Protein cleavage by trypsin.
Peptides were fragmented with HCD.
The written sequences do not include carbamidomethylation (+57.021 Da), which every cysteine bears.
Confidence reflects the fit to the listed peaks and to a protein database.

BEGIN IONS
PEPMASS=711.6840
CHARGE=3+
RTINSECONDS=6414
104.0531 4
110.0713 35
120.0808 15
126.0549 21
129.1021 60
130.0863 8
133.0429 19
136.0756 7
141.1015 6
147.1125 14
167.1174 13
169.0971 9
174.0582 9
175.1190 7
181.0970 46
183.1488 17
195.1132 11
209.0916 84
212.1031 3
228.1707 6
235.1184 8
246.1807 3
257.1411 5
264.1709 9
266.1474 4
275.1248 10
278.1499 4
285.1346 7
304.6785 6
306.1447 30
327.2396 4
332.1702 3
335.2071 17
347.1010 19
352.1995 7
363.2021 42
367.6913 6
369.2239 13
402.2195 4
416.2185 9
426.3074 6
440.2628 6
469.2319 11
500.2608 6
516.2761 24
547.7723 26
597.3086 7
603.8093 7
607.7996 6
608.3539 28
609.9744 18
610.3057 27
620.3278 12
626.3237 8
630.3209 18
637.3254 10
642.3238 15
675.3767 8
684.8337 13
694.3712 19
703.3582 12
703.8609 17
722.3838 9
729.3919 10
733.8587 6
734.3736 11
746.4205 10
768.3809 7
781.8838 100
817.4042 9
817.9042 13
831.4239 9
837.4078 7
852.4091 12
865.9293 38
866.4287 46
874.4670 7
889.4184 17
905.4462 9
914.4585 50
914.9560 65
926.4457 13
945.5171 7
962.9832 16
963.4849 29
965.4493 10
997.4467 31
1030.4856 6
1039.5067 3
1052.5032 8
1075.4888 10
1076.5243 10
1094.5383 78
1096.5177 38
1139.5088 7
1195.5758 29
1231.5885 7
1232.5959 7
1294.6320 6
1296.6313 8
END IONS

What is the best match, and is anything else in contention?
[Gln->pyro-Glu]-QPPPPAPPHHPAGTCPAAPPR
Conf.: almost certain, 99%

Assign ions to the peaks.
ion	m/z
imm(H)	110.07
imm(C(cam))	133.04
y1+	175.12
a2+	181.10
b2+	209.09
internal-PPA	266.15
a3+	278.15
y6++	304.68
b3+	306.14
internal-PPH	332.17
y3-NH3+	352.20
internal-PPPA	363.20
y3+	369.22
y4+	440.26
internal-PPHH	469.23
internal-PAPPH	500.26
y11++	547.77
y6+	608.35
y18+++	609.97
y18+++ isotope	610.31
y19+++	642.32
y13++	684.83
y7+	768.38
y15++	781.88
y16++	817.40
y16++ isotope	817.90
y8-NH3+	852.41
y17++	865.93
y17++ isotope	866.43
y18-H2O++	905.45
y18++	914.46
y18++ isotope	914.96
y9+	926.45
y19++	962.98
y19++ isotope	963.48
b10+	1039.51
y11-H2O+	1076.52
y11+	1094.54
y12+	1231.59
y12+ isotope	1232.60